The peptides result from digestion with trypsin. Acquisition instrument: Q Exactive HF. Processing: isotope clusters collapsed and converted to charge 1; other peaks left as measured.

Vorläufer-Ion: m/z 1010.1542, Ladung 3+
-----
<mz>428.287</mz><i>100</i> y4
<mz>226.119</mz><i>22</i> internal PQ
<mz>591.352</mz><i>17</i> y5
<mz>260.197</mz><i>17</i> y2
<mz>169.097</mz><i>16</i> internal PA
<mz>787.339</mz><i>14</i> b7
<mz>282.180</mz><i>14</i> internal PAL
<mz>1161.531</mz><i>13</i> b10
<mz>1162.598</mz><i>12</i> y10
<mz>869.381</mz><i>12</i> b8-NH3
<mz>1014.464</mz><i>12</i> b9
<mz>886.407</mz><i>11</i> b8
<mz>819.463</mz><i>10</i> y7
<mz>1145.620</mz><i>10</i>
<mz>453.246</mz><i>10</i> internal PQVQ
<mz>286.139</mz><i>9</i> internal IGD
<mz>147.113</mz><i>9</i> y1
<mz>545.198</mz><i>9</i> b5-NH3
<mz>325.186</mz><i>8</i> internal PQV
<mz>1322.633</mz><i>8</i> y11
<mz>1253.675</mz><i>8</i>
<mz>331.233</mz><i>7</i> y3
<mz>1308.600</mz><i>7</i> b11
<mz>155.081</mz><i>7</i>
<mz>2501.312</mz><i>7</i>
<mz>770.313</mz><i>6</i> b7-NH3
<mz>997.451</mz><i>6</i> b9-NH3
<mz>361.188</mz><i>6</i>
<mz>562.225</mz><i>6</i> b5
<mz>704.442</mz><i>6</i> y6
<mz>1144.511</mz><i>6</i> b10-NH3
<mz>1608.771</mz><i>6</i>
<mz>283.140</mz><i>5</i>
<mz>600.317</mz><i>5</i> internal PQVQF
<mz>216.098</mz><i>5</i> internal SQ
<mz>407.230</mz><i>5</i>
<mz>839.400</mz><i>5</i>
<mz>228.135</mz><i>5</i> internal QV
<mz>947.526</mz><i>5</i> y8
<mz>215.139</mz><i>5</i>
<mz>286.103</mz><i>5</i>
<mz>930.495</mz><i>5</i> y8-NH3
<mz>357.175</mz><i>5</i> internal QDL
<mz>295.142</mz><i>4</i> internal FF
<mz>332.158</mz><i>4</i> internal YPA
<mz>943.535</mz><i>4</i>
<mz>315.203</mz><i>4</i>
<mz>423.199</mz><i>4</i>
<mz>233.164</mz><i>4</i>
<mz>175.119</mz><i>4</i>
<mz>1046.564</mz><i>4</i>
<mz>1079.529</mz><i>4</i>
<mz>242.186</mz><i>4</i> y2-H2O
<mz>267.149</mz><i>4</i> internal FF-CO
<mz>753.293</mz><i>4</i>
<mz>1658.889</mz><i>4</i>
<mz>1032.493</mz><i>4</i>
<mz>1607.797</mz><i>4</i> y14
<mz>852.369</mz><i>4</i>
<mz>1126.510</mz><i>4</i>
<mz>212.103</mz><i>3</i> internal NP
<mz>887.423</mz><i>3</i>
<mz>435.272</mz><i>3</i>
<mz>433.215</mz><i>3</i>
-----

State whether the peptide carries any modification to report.
Yes - carbamidomethylation on C16.

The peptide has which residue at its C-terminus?
Lysine, i.e. K.

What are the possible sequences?
1. QGFDNPQVQFFIGDLC[+57.0215]SQQDLYPALK (confidence 99%)

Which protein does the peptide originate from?
Sterol-4-alpha-carboxylate 3-dehydrogenase, decarboxylating (Nsdhl, A0A8C2M9Y1), residues 56 to 81; the same sequence is also encoded elsewhere (other genes: 2).

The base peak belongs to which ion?
That's y4 at m/z 428.287, in other words the last 4 residues (PALK), charge 1+.

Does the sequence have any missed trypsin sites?
There are none.